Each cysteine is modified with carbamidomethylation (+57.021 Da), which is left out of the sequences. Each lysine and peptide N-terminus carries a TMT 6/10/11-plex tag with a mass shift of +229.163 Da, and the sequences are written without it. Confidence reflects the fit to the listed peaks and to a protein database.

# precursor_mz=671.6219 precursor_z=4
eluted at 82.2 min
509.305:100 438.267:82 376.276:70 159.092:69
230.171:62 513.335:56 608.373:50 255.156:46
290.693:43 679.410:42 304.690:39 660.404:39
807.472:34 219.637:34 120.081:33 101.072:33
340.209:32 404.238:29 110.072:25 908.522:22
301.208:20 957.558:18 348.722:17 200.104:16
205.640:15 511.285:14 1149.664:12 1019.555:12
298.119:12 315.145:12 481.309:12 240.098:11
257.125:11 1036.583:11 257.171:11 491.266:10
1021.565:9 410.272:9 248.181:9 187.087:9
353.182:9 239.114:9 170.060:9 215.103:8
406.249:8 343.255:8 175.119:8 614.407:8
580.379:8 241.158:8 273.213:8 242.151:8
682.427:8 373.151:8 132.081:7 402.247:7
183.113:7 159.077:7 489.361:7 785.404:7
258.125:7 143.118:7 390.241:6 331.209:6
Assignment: AHAVAQVDAWQQLQTFFHK (confident)
PTMs: only the fixed ones
Molecular formula: C119[13C]8H189N31[15N]2O31
Error: +5.5 ppm
Matched intensity: 80%
Bond coverage: 13 of 18
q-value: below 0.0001
Precursor neutral mass: 2682.458 Da
Stretches of unproven order: V7-D8, A9-Q12, T15-F16
Identified fragments: [(376.276, "y1 +K"), (513.335, "y2 +H"), (257.171, "y2^2"), (660.404, "y3 +F"), (908.522, "y5 +TF"), (1036.583, "y6 +Q"), (1149.664, "y7 +L"), (301.208, "b1 +A"), (438.267, "b2 +H"), (219.637, "b2^2"), (509.305, "b3 +A"), (255.156, "b3^2"), (608.373, "b4 +V"), (304.690, "b4^2"), (679.410, "b5 +A"), (340.209, "b5^2"), (807.472, "b6 +Q"), (404.238, "b6^2"), (1021.565, "b8 +VD"), (511.285, "b8^2"), (1019.555, "y6-NH3"), (273.213, "a1"), (410.272, "a2"), (481.309, "a3"), (580.379, "a4"), (200.104, "AQ internal"), (215.103, "VD internal"), (242.151, "QL internal"), (257.125, "QQ internal"), (258.125, "AW internal"), (315.145, "WQ internal"), (373.151, "DAW internal"), (101.072, "immonium Q"), (110.072, "immonium H"), (120.081, "immonium F"), (159.092, "immonium W"), (230.171, "whole tag")]

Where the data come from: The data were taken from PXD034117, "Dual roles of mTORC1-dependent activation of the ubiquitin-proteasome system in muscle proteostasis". Source organism: Mus musculus. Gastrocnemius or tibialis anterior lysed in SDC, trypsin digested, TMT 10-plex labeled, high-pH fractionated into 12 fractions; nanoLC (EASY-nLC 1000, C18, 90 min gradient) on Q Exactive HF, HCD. Sample details: material: skeletal muscle. Proteins were subjected to digestion with trypsin. Mass spectrometer used: Q Exactive HF.